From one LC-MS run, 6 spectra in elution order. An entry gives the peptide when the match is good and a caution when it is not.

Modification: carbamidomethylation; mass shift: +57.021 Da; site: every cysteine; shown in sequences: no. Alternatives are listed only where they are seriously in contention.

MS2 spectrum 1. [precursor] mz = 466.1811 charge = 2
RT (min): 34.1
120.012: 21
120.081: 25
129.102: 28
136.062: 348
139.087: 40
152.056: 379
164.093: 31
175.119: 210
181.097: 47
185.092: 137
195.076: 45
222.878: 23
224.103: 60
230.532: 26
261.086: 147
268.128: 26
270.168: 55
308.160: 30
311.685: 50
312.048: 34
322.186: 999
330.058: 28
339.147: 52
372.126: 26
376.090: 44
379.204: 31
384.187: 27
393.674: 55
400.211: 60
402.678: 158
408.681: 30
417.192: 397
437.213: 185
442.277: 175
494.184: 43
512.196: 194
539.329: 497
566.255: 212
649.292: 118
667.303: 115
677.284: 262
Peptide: S(ph)PTEDFR (high, 95%)
Calculated monoisotopic mass: 930.3484 Da; Mass error: -0.8 ppm; Order not fixed by the main ion series: S1-P2
Identified fragments:
120.012: 21 [?]
120.081: 25 [immonium F]
129.102: 28 [?]
136.062: 348 [?]
139.087: 40 [?]
152.056: 379 [?]
164.093: 31 [?]
175.119: 210 [y1]
181.097: 47 [?]
185.092: 137 [?]
195.076: 45 [?]
222.878: 23 [?]
224.103: 60 [?]
230.532: 26 [?]
261.086: 147 [?]
268.128: 26 [b3-H3PO4]
270.168: 55 [?]
308.160: 30 [?]
311.685: 50 [?]
312.048: 34 [?]
322.186: 999 [y2]
330.058: 28 [?]
339.147: 52 [?]
372.126: 26 [?]
376.090: 44 [?]
379.204: 31 [?]
384.187: 27 [?]
393.674: 55 [?]
400.211: 60 [?]
402.678: 158 [?]
408.681: 30 [?]
417.192: 397 [precursor-H3PO4++]
437.213: 185 [y3]
442.277: 175 [?]
494.184: 43 [?]
512.196: 194 [b5-H3PO4]
539.329: 497 [?]
566.255: 212 [y4]
649.292: 118 [y5-H2O]
667.303: 115 [y5]
677.284: 262 [?]

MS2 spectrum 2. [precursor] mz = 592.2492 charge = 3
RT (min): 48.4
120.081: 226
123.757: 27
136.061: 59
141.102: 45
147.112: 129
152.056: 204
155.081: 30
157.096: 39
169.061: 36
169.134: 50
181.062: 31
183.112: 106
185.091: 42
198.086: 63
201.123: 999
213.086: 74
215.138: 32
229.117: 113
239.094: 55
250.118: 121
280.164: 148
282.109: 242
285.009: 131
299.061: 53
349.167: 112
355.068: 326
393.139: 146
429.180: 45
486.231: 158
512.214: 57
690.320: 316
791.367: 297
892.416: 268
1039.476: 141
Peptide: DLQS(ph)PDFTTGFHSDK (very high, 99%)
Calculated monoisotopic mass: 1773.7247 Da; Mass error: +0.6 ppm; Order not fixed by the main ion series: D1-L2, Q3-D6, G10-F11, S13-D14
Identified fragments:
120.081: 226 [immonium F]
123.757: 27 [?]
136.061: 59 [?]
141.102: 45 [?]
147.112: 129 [y1]
152.056: 204 [?]
155.081: 30 [?]
157.096: 39 [?]
169.061: 36 [?]
169.134: 50 [?]
181.062: 31 [?]
183.112: 106 [?]
185.091: 42 [internal PD-CO]
198.086: 63 [?]
201.123: 999 [a2]
213.086: 74 [internal PD]
215.138: 32 [?]
229.117: 113 [b2]
239.094: 55 [?]
250.118: 121 [?]
280.164: 148 [?]
282.109: 242 [?]
285.009: 131 [?]
299.061: 53 [?]
349.167: 112 [y3]
355.068: 326 [?]
393.139: 146 [?]
429.180: 45 [?]
486.231: 158 [y4]
512.214: 57 [?]
690.320: 316 [y6]
791.367: 297 [y7]
892.416: 268 [y8]
1039.476: 141 [y9]

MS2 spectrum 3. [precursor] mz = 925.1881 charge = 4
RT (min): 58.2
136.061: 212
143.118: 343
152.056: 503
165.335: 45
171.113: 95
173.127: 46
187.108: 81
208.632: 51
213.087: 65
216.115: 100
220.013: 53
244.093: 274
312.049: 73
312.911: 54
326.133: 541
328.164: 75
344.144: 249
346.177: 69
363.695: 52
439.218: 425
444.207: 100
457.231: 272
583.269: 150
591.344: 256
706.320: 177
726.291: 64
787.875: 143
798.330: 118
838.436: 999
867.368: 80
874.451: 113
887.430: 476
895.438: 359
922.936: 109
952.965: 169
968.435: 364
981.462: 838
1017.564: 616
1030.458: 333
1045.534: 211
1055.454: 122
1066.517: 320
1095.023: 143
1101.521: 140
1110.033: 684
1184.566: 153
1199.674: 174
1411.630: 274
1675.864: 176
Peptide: GISEDSHLESLQDVGQSAAPTFMIS(ph)PETVTGTGKK (high, 90%)
Calculated monoisotopic mass: 3696.7230 Da; Mass error: +0.1 ppm; Order not fixed by the main ion series: G1-I2, S3-H7, L8-E9, L11-D13, V14-A18, P20-I24, P26-V29, T30-K35
Identified fragments:
136.061: 212 [?]
143.118: 343 [a2]
152.056: 503 [?]
165.335: 45 [?]
171.113: 95 [b2]
173.127: 46 [?]
187.108: 81 [?]
208.632: 51 [y4-NH3++]
213.087: 65 [?]
216.115: 100 [?]
220.013: 53 [?]
244.093: 274 [internal QD]
312.049: 73 [?]
312.911: 54 [?]
326.133: 541 [?]
328.164: 75 [internal PTF-H2O]
344.144: 249 [?]
346.177: 69 [internal PTF]
363.695: 52 [?]
439.218: 425 [?]
444.207: 100 [internal SLQD]
457.231: 272 [?]
583.269: 150 [?]
591.344: 256 [y6]
706.320: 177 [b13++]
726.291: 64 [b7]
787.875: 143 [?]
798.330: 118 [?]
838.436: 999 [y16-H3PO4++]
867.368: 80 [?]
874.451: 113 [?]
887.430: 476 [y16++]
895.438: 359 [?]
922.936: 109 [y17++]
952.965: 169 [?]
968.435: 364 [b9]
981.462: 838 [?]
1017.564: 616 [y10]
1030.458: 333 [?]
1045.534: 211 [y21-H3PO4++]
1055.454: 122 [b10]
1066.517: 320 [?]
1095.023: 143 [?]
1101.521: 140 [?]
1110.033: 684 [?]
1184.566: 153 [y11]
1199.674: 174 [y12-H3PO4]
1411.630: 274 [b13]
1675.864: 176 [y16-H3PO4]

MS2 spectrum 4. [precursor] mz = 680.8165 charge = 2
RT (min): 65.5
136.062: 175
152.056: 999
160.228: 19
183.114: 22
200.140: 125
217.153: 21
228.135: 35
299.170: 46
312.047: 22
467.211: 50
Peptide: NLALS(ph)RES(ph)LVV (high, 90%)
Calculated monoisotopic mass: 1359.6200 Da; Mass error: -1.2 ppm; Order not fixed by the main ion series: N1-L2, L4-L9
Identified fragments:
136.062: 175 [?]
152.056: 999 [?]
160.228: 19 [?]
183.114: 22 [?]
200.140: 125 [a2]
217.153: 21 [y2]
228.135: 35 [b2]
299.170: 46 [b3]
312.047: 22 [?]
467.211: 50 [b8-H3PO4++]

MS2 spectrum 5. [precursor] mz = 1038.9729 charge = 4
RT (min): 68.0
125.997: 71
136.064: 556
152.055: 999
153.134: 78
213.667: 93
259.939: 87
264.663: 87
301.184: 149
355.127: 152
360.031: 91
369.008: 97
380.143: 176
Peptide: TDYYPEEMS(ph)PPLMNSVS(ph)PPQALLQENHPSVIVQPGK (very low, 20%) or TDYYPEEMS(ph)PPLMNSVSPPQALLQENHPS(ph)VIVQPGK (very low, 10%) or TDYYPEEMSPPLMNSVS(ph)PPQALLQENHPS(ph)VIVQPGK (very low, 10%) or TDYYPEEMSPPLMNS(ph)VS(ph)PPQALLQENHPSVIVQPGK (very low, 5%)
Too few site-determining ions to place the modification firmly.
Identified fragments, taking the likeliest candidate:
125.997: 71 [?]
136.064: 556 [?]
152.055: 999 [?]
153.134: 78 [?]
213.667: 93 [?]
259.939: 87 [?]
264.663: 87 [y5++]
301.184: 149 [y3]
355.127: 152 [?]
360.031: 91 [?]
369.008: 97 [?]
380.143: 176 [b3]

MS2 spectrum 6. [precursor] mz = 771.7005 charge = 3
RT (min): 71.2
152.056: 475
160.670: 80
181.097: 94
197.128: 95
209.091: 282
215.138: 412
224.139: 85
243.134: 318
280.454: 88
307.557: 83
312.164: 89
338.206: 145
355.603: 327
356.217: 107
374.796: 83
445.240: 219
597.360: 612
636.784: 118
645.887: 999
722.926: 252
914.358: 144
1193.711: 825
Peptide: ELLVSALQELESSTSNS(ph)PSNK (low, 45%) or ELLVSALQELESSTS(ph)NSPSNK (very low, 10%)
Too few site-determining ions to place the modification firmly.
Identified fragments, taking the likeliest candidate:
152.056: 475 [?]
160.670: 80 [?]
181.097: 94 [?]
197.128: 95 [?]
209.091: 282 [?]
215.138: 412 [a2]
224.139: 85 [?]
243.134: 318 [b2]
280.454: 88 [?]
307.557: 83 [?]
312.164: 89 [?]
338.206: 145 [b3-H2O]
355.603: 327 [?]
356.217: 107 [b3]
374.796: 83 [?]
445.240: 219 [y4]
597.360: 612 [?]
636.784: 118 [?]
645.887: 999 [?]
722.926: 252 [?]
914.358: 144 [y8]
1193.711: 825 [?]

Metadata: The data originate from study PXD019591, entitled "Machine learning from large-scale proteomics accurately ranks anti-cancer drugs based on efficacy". Sample: Homo sapiens. Sample conditions: material: cancer cell line. Cleaved with trypsin. Source instrument: Q Exactive Plus.